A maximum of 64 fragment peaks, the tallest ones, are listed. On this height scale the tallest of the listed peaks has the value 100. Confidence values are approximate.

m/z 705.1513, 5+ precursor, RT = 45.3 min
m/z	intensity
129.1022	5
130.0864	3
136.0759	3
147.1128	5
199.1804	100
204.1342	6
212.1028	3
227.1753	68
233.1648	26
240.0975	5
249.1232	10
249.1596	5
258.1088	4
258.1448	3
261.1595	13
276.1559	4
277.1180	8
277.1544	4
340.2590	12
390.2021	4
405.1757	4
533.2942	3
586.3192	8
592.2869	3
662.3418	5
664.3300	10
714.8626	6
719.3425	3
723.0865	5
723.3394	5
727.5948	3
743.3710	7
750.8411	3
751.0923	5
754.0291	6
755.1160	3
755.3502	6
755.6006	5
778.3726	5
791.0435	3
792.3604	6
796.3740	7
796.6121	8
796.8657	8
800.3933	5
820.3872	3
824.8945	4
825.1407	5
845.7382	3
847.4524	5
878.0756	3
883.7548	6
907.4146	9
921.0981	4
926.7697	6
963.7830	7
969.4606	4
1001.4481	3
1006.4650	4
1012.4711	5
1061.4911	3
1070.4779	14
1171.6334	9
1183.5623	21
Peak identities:
y1 +K: 147.1128
y2 +E: 276.1559
y5 +TGV: 533.2942
y6 +E: 662.3418
y7 +K(+57.02): 847.4524
y10 +PNL: 1171.6334
y10++: 586.3192
y12++ +PC(+57.02): 714.8626
y13++ +G: 743.3710
y14++ +N: 800.3933
y20+++: 754.0291
y22+++ +FQ: 845.7382
y23+++ +N: 883.7548
y24+++ +E: 926.7697
y25+++ +Q: 969.4606
y26+++ +E: 1012.4711
y27+++ +F: 1061.4911
b2 +II: 227.1753
b3 +I: 340.2590
y1-H2O: 129.1022
y1-NH3: 130.0864
y2-H2O: 258.1448
a2: 199.1804
internal PN: 212.1028
internal IF-CO: 233.1648
internal EQ-H2O: 240.0975
internal FE-CO: 249.1232
internal EQ: 258.1088
internal IF: 261.1595
internal FE: 277.1180
internal IFE: 390.2021
internal FEQ: 405.1757
Candidates:
  IIIFEQENFQGHSHELNGPC(+57.02)PNLK(+57.02)ETGVEK (0.85)
Modified residues: carbamidomethylation on C20 and carbamidomethylation on K24 | Elemental formula: C154H237N43O50S | Theoretical neutral mass: 3520.7045 Da | Bonds covered: 17 of 29 | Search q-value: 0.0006 | From protein: Beta-crystallin B2 (CRYBB2, P43320) | Protein positions: 19-48

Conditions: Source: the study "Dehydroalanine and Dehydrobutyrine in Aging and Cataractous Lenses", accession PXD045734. The sample material stems from Homo sapiens. Sample conditions: material: lens fiber cells; extract: urea-insoluble fraction; lens region: cortex. The digesting enzyme was trypsin. The instrument was Q Exactive, and the fragmentation method was HCD.